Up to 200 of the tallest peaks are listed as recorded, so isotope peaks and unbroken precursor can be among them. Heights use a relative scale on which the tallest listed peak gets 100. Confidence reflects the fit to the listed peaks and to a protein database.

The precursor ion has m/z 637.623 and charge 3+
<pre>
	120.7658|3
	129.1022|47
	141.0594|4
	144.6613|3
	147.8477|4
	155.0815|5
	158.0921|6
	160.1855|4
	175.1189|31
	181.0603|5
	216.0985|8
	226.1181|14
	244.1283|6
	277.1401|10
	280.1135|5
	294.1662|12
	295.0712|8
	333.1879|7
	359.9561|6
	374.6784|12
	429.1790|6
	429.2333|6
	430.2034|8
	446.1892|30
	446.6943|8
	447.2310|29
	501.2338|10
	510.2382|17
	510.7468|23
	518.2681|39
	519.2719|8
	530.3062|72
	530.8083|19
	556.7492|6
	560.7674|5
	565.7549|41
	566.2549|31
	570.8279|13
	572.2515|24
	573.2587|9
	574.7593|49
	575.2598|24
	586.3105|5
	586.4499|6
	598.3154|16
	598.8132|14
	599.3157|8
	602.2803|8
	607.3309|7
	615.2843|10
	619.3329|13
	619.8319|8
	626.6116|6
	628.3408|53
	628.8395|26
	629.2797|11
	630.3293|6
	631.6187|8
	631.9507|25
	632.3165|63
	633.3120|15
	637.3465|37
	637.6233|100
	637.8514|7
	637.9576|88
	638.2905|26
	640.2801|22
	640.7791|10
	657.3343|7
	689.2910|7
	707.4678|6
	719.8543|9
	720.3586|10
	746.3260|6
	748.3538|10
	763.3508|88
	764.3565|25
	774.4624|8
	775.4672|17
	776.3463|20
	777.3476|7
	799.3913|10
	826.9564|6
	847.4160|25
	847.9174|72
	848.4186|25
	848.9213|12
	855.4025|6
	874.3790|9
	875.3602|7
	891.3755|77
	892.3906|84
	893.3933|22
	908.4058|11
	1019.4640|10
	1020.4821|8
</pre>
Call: HRYDGFDKEMNANASR
Probability: 0.99
Runners-up: nothing close
Elemental formula: C79H119N27O27S | Matched intensity: 62% | Bond coverage: 12 of 15 | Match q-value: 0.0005 | Order not fixed by the main ion series: H1-R2, Y3-D4, A14-S15
Explained peaks: precursor³⁺ (637.6233) | precursor³⁺ isotope (637.9576) | y(7) (763.3508) | y(8) (892.3906) | b(7) (891.3755) | y(6) (632.3165) | b(9)²⁺ (574.7593) | b(9)-H2O²⁺ (565.7549) | y(5) (518.2681) | b(9)-H2O²⁺ isotope (566.2549) | y(1) (175.1189) | b(7)²⁺ (446.1892) | y(4) (447.2310) | precursor³⁺ 2nd isotope (638.2905) | y(7) isotope (764.3565) | precursor-NH3³⁺ (631.9507) | b(4) (572.2515) | b(9)²⁺ isotope (575.2598) | y(9)²⁺ (510.7468) | b(10)²⁺ (640.2801) | y(8) isotope (893.3933) | b(6) (776.3463) | b(8)²⁺ (510.2382) | b(2) (294.1662) | b(5) (629.2797) | b(10)²⁺ isotope (640.7791) | y(6)-NH3 (615.2843) | a(6) (748.3538) | b(2)-NH3 (277.1401) | b(8) (1019.4640) | y(8)-H2O (874.3790) | b(4) isotope (573.2587) | y(9) (1020.4821) | y(5) isotope (519.2719) | b(7)²⁺ isotope (446.6943) | precursor-H2O³⁺ (631.6187) | y(4)-NH3 (430.2034) | y(8)-NH3 (875.3602) | b(6) isotope (777.3476) | y(3) (333.1879) | int. DK (244.1283) | y(1)-NH3 (158.0921) | y(7)-NH3 (746.3260) | a(3) (429.2333)

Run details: The protein sample was treated with trypsin for digestion. Instrument | Orbitrap Fusion.